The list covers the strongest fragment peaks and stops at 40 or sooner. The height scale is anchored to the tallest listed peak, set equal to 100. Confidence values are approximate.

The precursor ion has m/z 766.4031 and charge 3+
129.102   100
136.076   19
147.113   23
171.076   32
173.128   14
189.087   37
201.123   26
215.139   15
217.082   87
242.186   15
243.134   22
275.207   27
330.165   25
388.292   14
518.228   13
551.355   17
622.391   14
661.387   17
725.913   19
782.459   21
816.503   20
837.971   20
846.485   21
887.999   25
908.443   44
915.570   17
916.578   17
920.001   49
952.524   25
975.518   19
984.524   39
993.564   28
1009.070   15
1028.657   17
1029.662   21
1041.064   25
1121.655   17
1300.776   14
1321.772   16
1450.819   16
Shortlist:
  TDLEM[Oxidation]QIESLKEELAYLKK: 99%
Modified residues: oxidation on M5; Formula: C101H169N23O35S; Monoisotopic mass: 2296.1872 Da; Precursor error: +0.1 ppm; Matched intensity: 82%; Backbone bonds with an ion: 14 of 18; Measured neutral mass: 2296.187 Da
Explained peaks: 129.102 [y1-H2O], 136.076 [immonium Y], 147.113 [y1], 173.128 [int SL-CO], 189.087 [a2], 201.123 [int SL], 215.139 [int LE-CO], 217.082 [b2], 242.186 [int LK], 243.134 [int LE], 275.207 [y2], 330.165 [b3], 388.292 [y3], 518.228 [int LEM[Oxidation]Q], 551.355 [y4], 622.391 [y5], 661.387 [y11++], 725.913 [y12++], 782.459 [y13++], 837.971 [y14-NH3++], 846.485 [y14++], 887.999 [y15-CH4SO++], 920.001 [y15++], 952.524 [y16-CH4SO++], 975.518 [y16-H2O++], 984.524 [y16++], 993.564 [y8], 1009.070 [y17-CH4SO++], 1041.064 [y17++], 1121.655 [y9], 1321.772 [y11], 1450.819 [y12]

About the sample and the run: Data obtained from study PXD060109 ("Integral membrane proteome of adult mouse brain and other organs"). The sample was prepared from Mus musculus. Conditions of this sample: genotype: wild type; material: bladder; extract: integral membrane fraction (carbonate-extracted); time: adult. The digest was prepared with trypsin.